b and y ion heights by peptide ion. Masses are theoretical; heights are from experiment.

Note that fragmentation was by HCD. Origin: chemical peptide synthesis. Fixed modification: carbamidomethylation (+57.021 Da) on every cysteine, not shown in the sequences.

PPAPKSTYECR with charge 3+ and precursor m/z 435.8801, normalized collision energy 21
175.119 1 [y1+]
195.113 1 [b2+]
246.152 3 [b5++]
266.150 2 [b3+]
289.668 3 [b6++]
314.131 2 [y4++]
335.150 7 [y2+]
340.192 3 [b7++]
363.203 2 [b4+]
364.655 2 [y5++]
408.171 4 [y6++]
421.724 1 [b8++]
464.192 10 [y3+]
472.219 1 [y7++]
486.245 2 [b9++]
491.298 11 [b5+]
520.745 25 [y8++]
556.264 11 [y9++]
566.261 1 [b10++]
578.330 1 [b6+]
604.790 100 [y10++]
627.255 13 [y4+]
679.377 1 [b7+]
728.303 5 [y5+]
815.335 5 [y6+]
943.430 1 [y7+]
1040.483 2 [y8+]

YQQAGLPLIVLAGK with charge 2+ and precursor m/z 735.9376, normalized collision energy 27
147.113 1 [y1+]
204.134 9 [y2+]
275.171 9 [y3+]
292.129 92 [b2+]
388.255 14 [y4+]
405.776 6 [y8++]
420.188 34 [b3+]
462.318 1 [y9++]
487.324 11 [y5+]
491.225 18 [b4+]
548.246 4 [b5+]
590.377 7 [y12++]
600.408 6 [y6+]
654.406 4 [y13++]
661.330 14 [b6+]
713.492 1 [y7+]
810.545 100 [y8+]
871.467 1 [b8+]
923.629 11 [y9+]
980.650 68 [y10+]
984.551 2 [b9+]
1051.687 63 [y11+]
1083.620 2 [b10+]
1179.746 71 [y12+]
1196.704 1 [b11+]
1267.741 1 [b12+]

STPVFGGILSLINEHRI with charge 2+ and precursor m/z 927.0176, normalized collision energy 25
189.087 2 [b2+]
286.140 2 [b3+]
288.203 4 [y2+]
385.208 7 [b4+]
425.262 6 [y3+]
532.277 3 [b5+]
554.305 4 [y4+]
589.298 1 [b6+]
632.872 1 [y11++]
646.320 2 [b7+]
661.383 4 [y12++]
668.347 9 [y5+]
734.917 16 [y13++]
759.404 4 [b8+]
781.432 9 [y6+]
832.978 100 [y15++]
861.470 8 [b16++]
872.488 2 [b9+]
883.502 2 [y16++]
894.516 10 [y7+]
959.520 2 [b10+]
981.548 16 [y8+]
1094.632 19 [y9+]
1207.716 3 [y10+]
1264.737 6 [y11+]
1321.759 18 [y12+]
1468.827 10 [y13+]
1565.832 1 [b15+]

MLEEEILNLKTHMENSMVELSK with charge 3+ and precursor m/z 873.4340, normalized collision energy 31
147.113 20 [y1+]
234.145 37 [y2+]
245.132 81 [b2+]
347.229 28 [y3+]
374.174 44 [b3+]
632.260 36 [b5+]
745.344 22 [b6+]
823.916 22 [y14++]
856.423 18 [b14++]
880.937 57 [y15++]
907.455 22 [y8+]
937.479 93 [y16++]
994.021 55 [y17++]
1036.498 30 [y9+]
1058.542 47 [y18++]
1123.064 85 [y19++]
1167.538 17 [y10+]
1187.585 100 [y20++]
1405.645 25 [y12+]

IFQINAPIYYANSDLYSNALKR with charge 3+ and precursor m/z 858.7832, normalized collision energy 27
175.119 5 [y1+]
261.160 18 [b2+]
303.214 3 [y2+]
389.218 48 [b3+]
487.335 2 [y4+]
502.302 2 [b4+]
616.345 2 [b5+]
640.833 2 [y11++]
676.352 4 [y12++]
687.382 5 [b6+]
688.410 8 [y6+]
757.884 6 [y13++]
839.415 18 [y14++]
851.473 10 [y7+]
895.957 2 [y15++]
944.484 100 [y16++]
964.557 9 [y8+]
980.002 26 [y17++]
1037.024 48 [y18++]
1060.583 2 [b9+]
1079.584 6 [y9+]
1093.566 37 [y19++]
1157.595 14 [y20++]
1166.616 6 [y10+]
1231.129 4 [y21++]
1280.659 13 [y11+]
1351.696 15 [y12+]
1514.760 11 [y13+]

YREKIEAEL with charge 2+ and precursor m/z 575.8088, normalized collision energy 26
132.102 6 [y1+]
261.145 5 [y2+]
410.222 6 [b6++]
445.740 20 [b7++]
510.261 100 [b8++]
577.309 9 [b4+]
690.393 18 [b5+]
819.436 27 [b6+]
890.473 28 [b7+]
1019.516 9 [b8+]